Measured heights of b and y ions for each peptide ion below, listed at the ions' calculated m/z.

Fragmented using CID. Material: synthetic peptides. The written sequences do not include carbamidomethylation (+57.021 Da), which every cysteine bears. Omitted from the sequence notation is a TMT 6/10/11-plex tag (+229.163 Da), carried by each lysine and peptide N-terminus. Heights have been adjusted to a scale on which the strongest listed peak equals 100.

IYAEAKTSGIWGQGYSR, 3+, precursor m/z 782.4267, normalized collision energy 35
343.254 10 b1
425.214 1 y3
482.236 4 y4
483.743 1 y8++
506.318 7 b2
555.770 4 y10++
567.850 14 b6++
577.355 6 b3
606.294 2 y11++
610.294 5 y5
618.374 8 b7++
661.890 5 b8++
667.316 11 y6
690.400 12 b9++
706.397 17 b4
746.942 100 b10++
777.434 6 b5
820.441 34 y13++
839.982 11 b11++
853.395 11 y7
868.493 8 b12++
884.963 8 y14++
920.481 12 y15++
932.522 11 b13++
961.033 13 b14++
966.479 4 y8
1002.013 57 y16++
1023.501 6 y9
1042.564 6 b15++
1086.080 22 b16++
1110.533 14 y10
1211.580 6 y11

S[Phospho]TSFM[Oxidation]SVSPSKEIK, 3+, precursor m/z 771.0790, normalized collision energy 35
376.276 4 y1
397.169 1 b1
488.334 1 y4++
489.360 2 y2
580.376 14 y6++
618.402 1 y3
623.892 14 y7++
673.426 3 y8++
716.942 100 y9++
732.317 34 b4
790.460 2 y10++
863.994 3 y11++
879.352 2 b5
907.510 3 y12++
911.939 1 b12++
958.034 3 y13++
968.481 3 b13++
1159.745 1 y6
1246.777 1 y7

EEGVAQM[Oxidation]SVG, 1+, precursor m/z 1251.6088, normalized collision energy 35
359.213 2 b1
488.255 20 b2
537.234 1 y5
545.277 23 b3
644.345 63 b4
715.382 58 b5
764.361 1 y8
843.441 100 b6
893.403 6 y9
990.476 35 b7
1077.508 37 b8
1176.577 85 b9

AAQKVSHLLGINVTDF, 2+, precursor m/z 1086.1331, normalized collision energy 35
372.244 1 b2
500.303 2 b3
595.272 1 y5
647.406 19 b8++
703.948 31 b9++
732.459 49 b10++
765.378 2 y7
789.001 44 b11++
836.485 1 y13++
846.022 64 b12++
857.561 10 b4
878.462 6 y8
895.556 25 b13++
936.033 3 y15++
946.080 15 b14++
956.629 15 b5
991.546 2 y9
1003.594 100 b15++
1043.661 10 b6
1128.605 3 y10
1180.720 12 b7
1215.637 4 y11
1293.804 14 b8
1314.705 1 y12
1406.888 15 b9
1463.910 3 b10
1576.994 4 b11

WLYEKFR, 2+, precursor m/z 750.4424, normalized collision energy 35
322.187 6 y2
416.250 72 b1
486.279 3 y5++
529.334 55 b2
542.821 9 y6++
589.852 37 b5++
663.387 62 b6++
679.445 93 y3
692.397 38 b3
808.488 29 y4
821.440 80 b4
971.551 86 y5
1084.635 100 y6
1178.697 15 b5
1325.766 44 b6

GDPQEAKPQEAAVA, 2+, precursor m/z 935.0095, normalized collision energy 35
287.192 2 b1
402.219 48 b2
592.837 10 b7++
627.330 3 b4
641.364 1 b8++
685.352 5 y7
685.878 1 y11++
705.393 9 b9++
756.373 13 b5
769.914 23 b10++
791.917 5 y13++
805.433 29 b11++
827.410 17 b6
840.951 100 b12++
890.486 53 b13++
1042.609 5 y8
1113.646 8 y9
1184.668 22 b7
1242.689 2 y10
1467.800 35 y12

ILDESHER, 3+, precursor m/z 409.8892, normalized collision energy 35
175.119 13 y1
221.114 40 y3++
264.630 66 y4++
304.162 36 y2
329.151 28 y5++
343.254 15 b1
386.665 20 y6++
441.220 38 y3
443.207 5 y7++
456.338 19 b2
462.753 9 b6++
527.274 11 b7++
528.253 27 y4
571.365 100 b3
657.295 5 y5
700.408 40 b4
772.322 4 y6
787.440 9 b5

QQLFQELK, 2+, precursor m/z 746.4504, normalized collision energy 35
358.229 45 b1
376.276 56 y1
486.287 75 b2
489.360 80 y2
599.371 83 b3
618.402 40 y3
874.498 41 b5
893.529 100 y5
1003.541 90 b6
1006.613 58 y6
1116.625 65 b7
1134.672 71 y7

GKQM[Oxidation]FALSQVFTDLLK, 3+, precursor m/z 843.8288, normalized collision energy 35
376.276 32 y1
489.360 32 y2
533.810 2 b5++
569.328 10 b6++
602.444 22 y3
625.870 30 b7++
669.386 20 b8++
696.919 5 y10++
717.471 25 y4
732.437 5 y11++
733.416 62 b9++
772.508 5 b3
782.950 100 b10++
805.971 10 y12++
818.518 30 y5
856.484 22 b11++
907.008 27 b12++
964.521 48 b13++
965.587 62 y6
1021.063 35 b14++
1064.655 22 y7
1066.612 5 b5
1077.605 43 b15++
1137.649 5 b6
1192.714 2 y8
1279.746 10 y9
1337.765 2 b8
1392.830 5 y10

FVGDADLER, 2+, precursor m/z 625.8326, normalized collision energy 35
175.119 1 y1
304.162 2 y2
359.672 1 y6++
377.239 16 b1
417.246 80 y3
476.307 12 b2
532.273 2 y4
533.328 4 b3
603.310 88 y5
648.355 85 b4
718.337 2 y6
719.393 5 b5
775.358 12 y7
834.419 100 b6
874.427 16 y8
947.504 12 b7
1076.546 26 b8